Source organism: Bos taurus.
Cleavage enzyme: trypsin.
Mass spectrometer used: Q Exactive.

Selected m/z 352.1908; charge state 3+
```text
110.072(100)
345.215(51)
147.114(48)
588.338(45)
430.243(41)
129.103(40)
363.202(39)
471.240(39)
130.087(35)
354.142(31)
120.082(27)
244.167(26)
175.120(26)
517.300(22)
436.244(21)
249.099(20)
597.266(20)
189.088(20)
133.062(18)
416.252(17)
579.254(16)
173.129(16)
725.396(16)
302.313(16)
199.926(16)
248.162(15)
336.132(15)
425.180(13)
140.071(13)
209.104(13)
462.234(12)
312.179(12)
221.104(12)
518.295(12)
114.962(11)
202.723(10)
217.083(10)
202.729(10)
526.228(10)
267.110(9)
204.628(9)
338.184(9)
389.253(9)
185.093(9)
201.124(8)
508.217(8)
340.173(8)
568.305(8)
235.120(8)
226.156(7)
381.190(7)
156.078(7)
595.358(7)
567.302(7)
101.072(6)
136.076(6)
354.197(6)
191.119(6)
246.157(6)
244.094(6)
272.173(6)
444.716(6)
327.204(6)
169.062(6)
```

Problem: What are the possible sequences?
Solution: LSEHATAPTK (confidence 99%)

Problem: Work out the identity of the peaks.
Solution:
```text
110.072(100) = imm H
345.215(51) = y3
147.114(48) = y1
588.338(45) = y6
430.243(41) = ?
129.103(40) = y1-H2O
363.202(39) = y7++
471.240(39) = y9++
130.087(35) = y1-NH3
354.142(31) = internal-SEH
120.082(27) = ?
244.167(26) = ?
175.120(26) = ?
517.300(22) = y5
436.244(21) = ?
249.099(20) = internal-EH-H2O
597.266(20) = ?
189.088(20) = internal-SE-CO
133.062(18) = ?
416.252(17) = y4
579.254(16) = ?
173.129(16) = a2
725.396(16) = y7
302.313(16) = ?
199.926(16) = ?
248.162(15) = y2
336.132(15) = internal-SEH-H2O
425.180(13) = internal-SEHA
140.071(13) = ?
209.104(13) = internal-HA
462.234(12) = y9-H2O++
312.179(12) = ?
221.104(12) = ?
518.295(12) = ?
114.962(11) = ?
202.723(10) = ?
217.083(10) = internal-SE
202.729(10) = ?
526.228(10) = ?
267.110(9) = internal-EH
204.628(9) = ?
338.184(9) = ?
389.253(9) = ?
185.093(9) = ?
201.124(8) = b2
508.217(8) = ?
340.173(8) = ?
568.305(8) = ?
235.120(8) = ?
226.156(7) = ?
381.190(7) = internal-HATA
156.078(7) = ?
595.358(7) = ?
567.302(7) = ?
101.072(6) = ?
136.076(6) = ?
354.197(6) = y7-H2O++
191.119(6) = ?
246.157(6) = ?
244.094(6) = ?
272.173(6) = ?
444.716(6) = ?
327.204(6) = y3-H2O
169.062(6) = ?
```

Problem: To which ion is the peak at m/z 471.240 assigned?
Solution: Peak at m/z 471.240, assigned y9++: the last 9 residues (SEHATAPTK), charge 2+.

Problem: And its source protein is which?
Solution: Deoxyuridine 5'-triphosphate nucleotidohydrolase (DUT, A0A3Q1MT44), residues 123 to 132; the same sequence is also encoded elsewhere (other genes: 1).

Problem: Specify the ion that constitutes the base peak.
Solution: That's imm H at m/z 110.072, in other words the immonium ion of histidine.

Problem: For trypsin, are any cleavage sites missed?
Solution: No, none.